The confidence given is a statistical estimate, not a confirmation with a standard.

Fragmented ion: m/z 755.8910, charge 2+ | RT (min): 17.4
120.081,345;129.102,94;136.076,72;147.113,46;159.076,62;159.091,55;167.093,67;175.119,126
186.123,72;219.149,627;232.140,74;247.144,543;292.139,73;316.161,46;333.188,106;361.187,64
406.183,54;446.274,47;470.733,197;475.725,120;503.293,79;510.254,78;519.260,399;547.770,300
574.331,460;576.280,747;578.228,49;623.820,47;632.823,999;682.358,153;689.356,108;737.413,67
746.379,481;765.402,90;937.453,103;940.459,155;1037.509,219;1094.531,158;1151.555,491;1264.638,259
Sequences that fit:
1) FVIGGPH[+57.0215]GDAGLTGR (prob. 0.90)
Modifications: carbamidomethylation on H7; Molecular formula: C66H103N21O20; Calculated mass: 1509.7688 Da; Intensity explained: 92%; Cleavages seen: 14 of 14
Ions assigned:
120.081,345 immonium F;129.102,94 ?;136.076,72 ?;147.113,46 ?;159.076,62 int TG;159.091,55 ?;167.093,67 ?;175.119,126 y1
186.123,72 ?;219.149,627 a2;232.140,74 y2;247.144,543 b2;292.139,73 int PH[+57.0215];316.161,46 y3-NH3;333.188,106 y3;361.187,64 ?
406.183,54 int GGPH[+57.0215];446.274,47 y4;470.733,197 y9²⁺;475.725,120 ?;503.293,79 y5;510.254,78 y10-H2O²⁺;519.260,399 y10²⁺;547.770,300 y11²⁺
574.331,460 y6;576.280,747 y12²⁺;578.228,49 ?;623.820,47 y13-H2O²⁺;632.823,999 y13²⁺;682.358,153 y14²⁺;689.356,108 y7;737.413,67 a7
746.379,481 y8;765.402,90 b7;937.453,103 b9;940.459,155 y9;1037.509,219 y10;1094.531,158 y11;1151.555,491 y12;1264.638,259 y13

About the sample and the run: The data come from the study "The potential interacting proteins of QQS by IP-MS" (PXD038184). Taxon: Arabidopsis thaliana. Sample conditions: material: anthers; time: flower stage 12-15; extract: immunoprecipitate. The sample was digested using trypsin. The instrument in this experiment was LTQ; ions were fragmented by HCD.